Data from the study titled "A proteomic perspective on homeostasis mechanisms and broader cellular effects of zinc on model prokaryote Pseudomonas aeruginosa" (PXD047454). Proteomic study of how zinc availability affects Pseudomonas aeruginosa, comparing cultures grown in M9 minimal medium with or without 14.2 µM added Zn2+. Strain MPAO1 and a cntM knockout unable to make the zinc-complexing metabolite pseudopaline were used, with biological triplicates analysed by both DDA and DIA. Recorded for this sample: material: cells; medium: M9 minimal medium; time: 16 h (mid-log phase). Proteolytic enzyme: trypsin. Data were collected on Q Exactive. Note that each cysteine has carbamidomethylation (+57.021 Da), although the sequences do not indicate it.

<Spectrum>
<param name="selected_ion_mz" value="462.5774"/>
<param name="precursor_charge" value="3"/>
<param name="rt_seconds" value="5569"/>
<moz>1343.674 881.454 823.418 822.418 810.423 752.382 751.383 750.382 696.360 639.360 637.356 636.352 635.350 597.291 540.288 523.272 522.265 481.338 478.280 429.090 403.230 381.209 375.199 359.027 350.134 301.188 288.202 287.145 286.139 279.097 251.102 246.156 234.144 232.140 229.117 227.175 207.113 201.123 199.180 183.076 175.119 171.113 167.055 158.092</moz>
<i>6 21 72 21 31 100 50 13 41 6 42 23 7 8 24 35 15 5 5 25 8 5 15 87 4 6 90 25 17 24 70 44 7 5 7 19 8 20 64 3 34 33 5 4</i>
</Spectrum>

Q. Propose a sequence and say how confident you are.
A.
* LLDYANGVHDIR (confident, 99%)

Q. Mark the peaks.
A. y1-NH3 158.092; y1 175.119; a2 199.180; b2 227.175; y2 288.202; int(DYA) 350.134; y3 403.230; y4 540.288; y5 639.360; y7 810.423; y8 881.454

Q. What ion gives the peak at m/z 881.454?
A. The peak at m/z 881.454 belongs to y8, i.e. the last 8 residues (ANGVHDIR), charge 1+.

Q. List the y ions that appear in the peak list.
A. y1, y2, y3, y4, y5, y7 and y8.

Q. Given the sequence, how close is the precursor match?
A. The theoretical value, m/z 462.5772, yields a relative error of +0.3 ppm.